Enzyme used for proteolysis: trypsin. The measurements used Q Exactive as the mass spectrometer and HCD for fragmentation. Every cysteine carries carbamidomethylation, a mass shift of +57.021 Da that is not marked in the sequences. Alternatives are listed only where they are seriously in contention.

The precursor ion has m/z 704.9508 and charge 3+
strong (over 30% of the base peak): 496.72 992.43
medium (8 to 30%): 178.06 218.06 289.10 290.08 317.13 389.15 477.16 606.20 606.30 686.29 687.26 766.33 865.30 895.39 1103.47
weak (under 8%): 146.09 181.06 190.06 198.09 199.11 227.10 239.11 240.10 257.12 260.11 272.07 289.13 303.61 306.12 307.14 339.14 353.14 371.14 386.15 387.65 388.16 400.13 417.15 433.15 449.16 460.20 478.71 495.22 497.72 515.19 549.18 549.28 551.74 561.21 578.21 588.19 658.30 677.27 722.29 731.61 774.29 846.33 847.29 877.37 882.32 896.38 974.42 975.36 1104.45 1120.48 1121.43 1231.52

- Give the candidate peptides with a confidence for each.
  CGVCEVCQQPECGK[+114.0429]CK
Posterior probability: 99%

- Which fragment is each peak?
  992.43: y7
496.72: y7 2+
766.33: y5
289.10: int(CQ)
317.13: b3
606.20: b5
606.30: y4
389.15: int(VCE)
1103.47: y8-NH3
218.06: b2
865.30: b7
686.29: int(PECGK[+114.0429])
477.16: b4
687.26: b6-H2O
895.39: y6
417.15: int(CQQ)
307.14: y2
551.74: y8-H2O 2+
289.13: a3
227.10: int(PE)
257.12: int(QQ)
199.11: int(PE-CO)
974.42: y7-H2O
260.11: int(VC)
460.20: int(CGK[+114.0429])
1121.43: b9
549.28: y3
846.33: int(PECGK[+114.0429]C)
877.37: y6-H2O
1120.48: y8
1231.52: y9-NH3
449.16: a4
515.19: int(QPEC)
588.19: b5-H2O
847.29: b7-H2O
975.36: b8-H2O
190.06: a2
578.21: a5
371.14: int(VCE-H2O)

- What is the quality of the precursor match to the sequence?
  The error is -0.4 ppm relative to the theoretical m/z of 704.9511.

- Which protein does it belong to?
  DNA (cytosine-5)-methyltransferase 1 (Dnmt1, P13864), residues 656 to 671.